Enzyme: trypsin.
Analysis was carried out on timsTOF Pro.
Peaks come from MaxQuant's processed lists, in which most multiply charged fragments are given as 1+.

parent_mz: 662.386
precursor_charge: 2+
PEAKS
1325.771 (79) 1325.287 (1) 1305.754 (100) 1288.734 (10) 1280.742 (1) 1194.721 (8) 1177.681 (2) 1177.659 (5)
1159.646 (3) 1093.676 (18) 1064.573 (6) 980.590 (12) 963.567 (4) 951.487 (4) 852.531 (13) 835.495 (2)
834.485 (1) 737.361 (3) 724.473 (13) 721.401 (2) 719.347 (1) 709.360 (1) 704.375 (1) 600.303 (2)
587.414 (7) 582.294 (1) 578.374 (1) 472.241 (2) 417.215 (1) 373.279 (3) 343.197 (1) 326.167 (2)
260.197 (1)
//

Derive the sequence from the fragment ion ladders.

Neutral precursor mass: 1322.757 Da, from m/z 662.386 at charge 2+.

y ions read from the C-terminal end; the starting point is water plus a proton (19.018):
y2 260.197: +241.179 = maybe K + L/I; order not shown
y3 373.279: +113.082 = L/I
y 587.414: +214.135 = maybe L/I + T; order not shown
y 724.473: +137.059 = H
y 852.531: +128.058 = Q
y 980.590: +128.059 = Q
y 1093.676: +113.086 = L/I
y 1194.721: +101.045 = T
Taking the last y ion from MH+ leaves 129.04 = E

Start at 1.007 (a proton) and follow the b series from the N-terminus:
b 472.241: +471.234 = an unresolved gap
b 600.303: +128.062 = Q
b 737.361: +137.058 = H
b 951.487: +214.126 = maybe L/I + T; order not shown
b 1064.573: +113.086 = L/I
b 1177.659: +113.086 = L/I
From the last b ion to the whole peptide (MH+, less water): 128.10 = K

Combined: ETLQQH[214.126]LLK. These steps give only the mass of each gap. Read L as L or I.

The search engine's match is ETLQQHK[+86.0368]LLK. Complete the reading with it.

214.126: K[+86.0368], 214.132 by calculation
The whole peptide comes to 1322.756 Da, against 1322.757 measured.

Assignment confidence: good, 90%
Annotated peaks: y2 260.197, internal-TLQ 343.197, y3 373.279, b4 472.241, b5-H2O 582.294, y4 587.414, b5 600.303, a6 709.360, b6-H2O 719.347, y5 724.473, b6 737.361, y6 852.531, b7 951.487, y7-NH3 963.567, y7 980.590, b8 1064.573, y8 1093.676, b9-H2O 1159.646, b9 1177.659, y9 1194.721